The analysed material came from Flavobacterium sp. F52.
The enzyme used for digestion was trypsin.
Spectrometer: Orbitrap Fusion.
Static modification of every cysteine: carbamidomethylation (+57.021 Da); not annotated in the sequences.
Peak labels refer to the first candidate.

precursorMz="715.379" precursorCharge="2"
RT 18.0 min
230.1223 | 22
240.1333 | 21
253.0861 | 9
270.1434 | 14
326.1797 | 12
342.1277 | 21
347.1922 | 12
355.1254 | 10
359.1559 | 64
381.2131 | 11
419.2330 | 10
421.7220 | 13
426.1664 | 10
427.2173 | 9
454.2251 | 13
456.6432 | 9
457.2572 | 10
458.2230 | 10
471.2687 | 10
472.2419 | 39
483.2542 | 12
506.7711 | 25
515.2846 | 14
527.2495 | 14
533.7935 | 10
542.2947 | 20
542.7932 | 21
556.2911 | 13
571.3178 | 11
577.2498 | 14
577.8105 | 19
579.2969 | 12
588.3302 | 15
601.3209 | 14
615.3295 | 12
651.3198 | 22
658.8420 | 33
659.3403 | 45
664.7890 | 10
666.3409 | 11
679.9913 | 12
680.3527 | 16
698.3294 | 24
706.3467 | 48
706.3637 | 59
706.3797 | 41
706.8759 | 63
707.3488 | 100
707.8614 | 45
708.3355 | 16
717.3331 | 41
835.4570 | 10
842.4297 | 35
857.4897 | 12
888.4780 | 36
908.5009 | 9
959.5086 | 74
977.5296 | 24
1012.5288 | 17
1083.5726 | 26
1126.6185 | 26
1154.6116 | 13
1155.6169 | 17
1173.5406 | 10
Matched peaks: precursor-NH3(2+) 706.8759 | y12(2+)+i 659.3403 | precursor-H2O(2+) 706.3797 | y5-NH3 472.2419 | b7 842.4297 | y12(2+) 658.8420 | a11 1126.6185 | b10 1083.5726 | b9(2+) 506.7711 | y10-NH3(2+) 542.7932 | b10(2+) 542.2947 | b11(2+) 577.8105 | b9 1012.5288 | b11+i 1155.6169 | y6 588.3302 | b7(2+) 421.7220 | b11 1154.6116 | y3 347.1922 | y11(2+) 615.3295 | b5 571.3178 | b4 458.2230
Likeliest peptide: ISQEIRDVAAAEK, 90%
Mods: none | Formula: C60H104N18O22 | Monoisotopic mass: 1428.7573 Da | Bonds covered: 8 of 12 | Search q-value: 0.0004 | Source protein: Phosphomethylpyrimidine synthase (thiC, A0AAC9CY83) | Location: 577-589 | Measured neutral mass: 1428.743 Da | Order not fixed by the main ion series: Q3-E4, R6-D7, V8-A9, E12-K13